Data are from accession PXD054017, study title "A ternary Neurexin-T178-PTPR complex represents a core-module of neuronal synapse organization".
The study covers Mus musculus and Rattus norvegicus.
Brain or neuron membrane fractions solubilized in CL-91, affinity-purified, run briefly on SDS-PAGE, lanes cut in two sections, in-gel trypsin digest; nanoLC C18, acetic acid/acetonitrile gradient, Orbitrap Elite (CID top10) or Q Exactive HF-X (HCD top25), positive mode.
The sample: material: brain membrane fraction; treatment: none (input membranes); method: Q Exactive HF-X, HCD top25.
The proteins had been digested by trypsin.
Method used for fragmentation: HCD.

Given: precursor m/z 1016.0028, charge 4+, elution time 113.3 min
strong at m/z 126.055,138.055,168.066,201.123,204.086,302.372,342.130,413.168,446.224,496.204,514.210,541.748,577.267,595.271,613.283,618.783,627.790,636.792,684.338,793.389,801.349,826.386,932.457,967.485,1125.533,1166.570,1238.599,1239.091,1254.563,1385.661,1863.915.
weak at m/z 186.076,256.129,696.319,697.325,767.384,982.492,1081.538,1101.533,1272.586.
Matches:
  FLSDHSNPTTATLVTPEDATVPIAGVEATADIENHPSDK: toss-up, 60%
  none of these: toss-up, 40%
Fragment assignments:
y4	446.224
y6 +NH	697.325
y7 +E	826.386
y10 +ADI	1125.533
y18	1863.915
y18(2+)	932.457
y24(2+)	1238.599
b7	801.349
b12	1272.586
b12(2+)	636.792
b13 +L	1385.661
b15(2+) +VT	793.389
b10-H2O(2+)	541.748
b11-H2O(2+)	577.267
b12-H2O	1254.563
b12-H2O(2+)	627.790
b13-H2O(2+)	684.338
internal LS	201.123
internal PED	342.130
internal PEDA	413.168
internal PEDAT	514.210
internal PEDATV	613.283
y24(2+) M+1	1239.091